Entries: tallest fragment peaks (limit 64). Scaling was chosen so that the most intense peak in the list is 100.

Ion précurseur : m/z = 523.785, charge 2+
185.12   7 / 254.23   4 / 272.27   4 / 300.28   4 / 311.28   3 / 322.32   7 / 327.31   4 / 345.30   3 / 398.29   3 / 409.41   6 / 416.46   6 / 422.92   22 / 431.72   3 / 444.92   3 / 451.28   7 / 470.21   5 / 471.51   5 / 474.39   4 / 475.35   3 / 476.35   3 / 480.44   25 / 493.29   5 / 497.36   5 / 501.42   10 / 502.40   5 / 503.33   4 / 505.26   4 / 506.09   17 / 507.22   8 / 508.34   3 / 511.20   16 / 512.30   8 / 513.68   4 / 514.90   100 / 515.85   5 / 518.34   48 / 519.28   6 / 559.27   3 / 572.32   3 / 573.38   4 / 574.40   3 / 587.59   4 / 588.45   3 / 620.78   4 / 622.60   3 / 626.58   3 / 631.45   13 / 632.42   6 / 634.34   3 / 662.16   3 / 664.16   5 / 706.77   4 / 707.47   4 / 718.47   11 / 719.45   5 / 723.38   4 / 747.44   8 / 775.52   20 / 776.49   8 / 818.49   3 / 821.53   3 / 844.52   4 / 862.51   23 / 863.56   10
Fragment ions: y2 +FR 322.32; y4 +PV 518.34; y5 +L 631.45; y6 +S 718.47; y7 +G 775.52; y8 +S 862.51; y9^2+ +P 480.44; b2 +SP 185.12; b3 +S 272.27; y4-NH3 501.42; y8-H2O^2+ 422.92; b3-H2O 254.23; b4-H2O 311.28; b5-H2O 398.29; b6-H2O 511.20; b8-H2O 707.47; precursor-H2O^2+ 514.90; y4 isotope 519.28; y5 isotope 632.42; y6 isotope 719.45; y7 isotope 776.49; y8 isotope 863.56
Top candidate: SPSGSLPVFR - confident
PTMs: none | Elemental formula: C47H75N13O14 | Theoretical neutral mass: 1045.5556 Da | Explained intensity: 65% | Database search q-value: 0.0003 | Protein: Metaxin-1 (A0A8W8HZA5) | Observed mass: 1045.555 Da | Residues the ladder does not order: P7-V8, F9-R10

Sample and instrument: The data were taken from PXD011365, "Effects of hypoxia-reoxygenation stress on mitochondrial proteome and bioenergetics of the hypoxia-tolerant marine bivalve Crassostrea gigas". Organism(s): Magallana gigas. Peptides were produced with trypsin as the protease. The peptide ions were fragmented by CID. Fragment tolerance: 0.5 m/z.